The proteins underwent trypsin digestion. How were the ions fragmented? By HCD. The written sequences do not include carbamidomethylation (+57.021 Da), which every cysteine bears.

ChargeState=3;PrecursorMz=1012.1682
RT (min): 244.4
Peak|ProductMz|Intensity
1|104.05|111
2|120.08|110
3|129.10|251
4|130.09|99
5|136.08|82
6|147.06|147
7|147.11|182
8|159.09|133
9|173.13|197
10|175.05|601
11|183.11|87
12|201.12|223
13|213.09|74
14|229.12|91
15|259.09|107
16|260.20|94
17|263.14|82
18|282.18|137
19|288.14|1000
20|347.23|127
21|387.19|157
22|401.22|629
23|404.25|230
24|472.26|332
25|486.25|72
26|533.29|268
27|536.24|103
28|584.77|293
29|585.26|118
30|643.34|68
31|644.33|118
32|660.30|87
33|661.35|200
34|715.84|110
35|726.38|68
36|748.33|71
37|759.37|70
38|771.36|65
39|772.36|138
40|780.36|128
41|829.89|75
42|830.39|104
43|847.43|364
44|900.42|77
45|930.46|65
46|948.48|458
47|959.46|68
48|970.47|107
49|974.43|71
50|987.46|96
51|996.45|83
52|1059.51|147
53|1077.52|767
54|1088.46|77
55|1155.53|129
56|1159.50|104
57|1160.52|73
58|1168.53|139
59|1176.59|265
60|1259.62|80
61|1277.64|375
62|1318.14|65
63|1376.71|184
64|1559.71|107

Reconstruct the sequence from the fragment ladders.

Neutral mass 3033.483 Da (precursor m/z 1012.1682, 3+).

y-ion ladder, read starting at the C-terminus, from H2O plus a proton (19.018):
y1 147.11: +128.09 = K
y2 260.20: +113.09 = L/I
y3 347.23: +87.03 = S
y4 404.25: +57.02 = G
y5 533.29: +129.04 = E
y6 661.35: +128.06 = Q
y7 847.43: +186.08 = W
y8 948.48: +101.05 = T
y9 1077.52: +129.04 = E
y10 1176.59: +99.07 = V
y11 1277.64: +101.05 = T
y12 1376.71: +99.07 = V
Interval from the last y ion to the full peptide (MH+): 1657.78 = an unresolved gap

b series (read from the N-terminus; start 1.007, a proton):
b(n) 175.05: +174.04 = an unresolved gap
b(n) 288.14: +113.09 = L/I
b(n) 401.22: +113.08 = L/I
b(n) 472.26: +71.04 = A
b(n) 772.36: +300.10 = an unresolved gap
b(n) 900.42: +128.06 = Q
b(n) 987.46: +87.04 = S
b(n) 1559.71: +572.25 = an unresolved gap

Between the cleavages of b 1559.71 and y 1376.71, by the precursor mass: 99.08 = V

These steps get as far as (174.04 Da)LLA(300.10 Da)QS(572.25 Da)VVTVETWQEGSLK, leaving the gaps open. L = Leu or Ile.

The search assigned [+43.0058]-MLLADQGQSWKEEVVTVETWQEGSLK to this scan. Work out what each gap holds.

174.04 = [+43.0058]-M (calculated 174.046)
300.10 = DQG (calculated 300.107)
572.25 = WKEE (calculated 572.259)
The whole peptide comes to 3033.475 Da, against 3033.483 measured.

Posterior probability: 0.99
Labelled peaks: 104.05 -> imm M | 129.10 -> y1-H2O | 130.09 -> y1-NH3 | 147.06 -> a1 | 147.11 -> y1 | 159.09 -> imm W | 173.13 -> internal-VT-CO | 175.05 -> b1 | 183.11 -> internal-VT-H2O | 201.12 -> internal-VT | 229.12 -> internal-EV | 259.09 -> internal-EE | 260.20 -> y2 | 288.14 -> b2 | 347.23 -> y3 | 387.19 -> internal-KEE | 401.22 -> b3 | 404.25 -> y4 | 472.26 -> b4 | 486.25 -> internal-KEEV | 533.29 -> y5 | 643.34 -> y6-H2O | 644.33 -> y6-NH3 | 661.35 -> y6 | 715.84 -> b12++ | 771.36 -> b13-H2O++ | 772.36 -> b7 | 780.36 -> b13++ | 829.89 -> b14++ | 830.39 -> b14++ 13C | 847.43 -> y7 | 900.42 -> b8 | 948.48 -> y8 | 959.46 -> a9 | 987.46 -> b9 | 1059.51 -> y9-H2O | 1077.52 -> y9 | 1155.53 -> b10-H2O | 1176.59 -> y10 | 1259.62 -> y11-H2O | 1277.64 -> y11 | 1376.71 -> y12 | 1559.71 -> b13